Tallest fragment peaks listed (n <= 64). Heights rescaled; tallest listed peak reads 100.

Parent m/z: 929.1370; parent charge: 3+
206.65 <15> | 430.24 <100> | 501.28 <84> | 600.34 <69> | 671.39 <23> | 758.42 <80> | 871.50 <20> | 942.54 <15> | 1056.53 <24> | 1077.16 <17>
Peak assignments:
y4 430.24
y5 501.28
y6 600.34
y7 671.39
y8 758.42
y9 871.50
y10 942.54
b11 1056.53
Possible sequences:
1. FAPDGLDGALVTAGGTAAEEALSAVAPTGR (prob. 0.90)
Modifications: none
Molecular formula: C120H193N33O43
Mass error: -1.4 ppm
Bond coverage: 8 of 29
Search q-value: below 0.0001
Measured neutral mass: 2784.389 Da
Order not shown by the fragments: F1-V11, T12-E20, P27-R30

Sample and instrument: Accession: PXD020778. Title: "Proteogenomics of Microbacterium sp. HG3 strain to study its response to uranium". The sample analysed here came from Microbacterium sp. Recorded for this sample: strain: HG3. enzyme=trypsin. Mass spectrometer: Q Exactive HF.